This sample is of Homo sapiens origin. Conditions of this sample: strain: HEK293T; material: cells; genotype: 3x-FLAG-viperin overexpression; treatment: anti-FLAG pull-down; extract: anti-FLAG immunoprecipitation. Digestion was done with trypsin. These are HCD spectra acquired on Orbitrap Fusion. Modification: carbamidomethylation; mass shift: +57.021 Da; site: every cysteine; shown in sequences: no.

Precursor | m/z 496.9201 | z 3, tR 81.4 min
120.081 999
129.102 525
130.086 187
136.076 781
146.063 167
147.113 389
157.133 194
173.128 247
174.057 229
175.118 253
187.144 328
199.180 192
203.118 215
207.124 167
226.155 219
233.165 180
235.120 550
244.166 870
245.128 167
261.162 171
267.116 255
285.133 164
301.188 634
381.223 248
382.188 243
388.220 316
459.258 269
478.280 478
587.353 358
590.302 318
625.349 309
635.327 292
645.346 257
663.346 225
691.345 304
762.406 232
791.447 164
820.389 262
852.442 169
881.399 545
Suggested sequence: M[+15.9949]FIATFHFPHPK (prob. 99%)
Modifications: oxidation on M1
Explained intensity: 40%
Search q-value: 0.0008
Protein: Torsin-3A (TOR3A, Q9H497)
Precursor neutral mass: 1487.738 Da
Residues the ladder does not order: M1-F6
Interpreted peaks: {"y1": 147.113, "y2": 244.166, "y3": 381.223, "y4": 478.280, "y5": 625.349, "y6": 762.406, "y1-H2O": 129.102, "y1-NH3": 130.086, "y2-H2O": 226.155, "b6-CH4SO": 663.346, "a2": 267.116, "internal-HFP": 382.188, "F immonium": 120.081}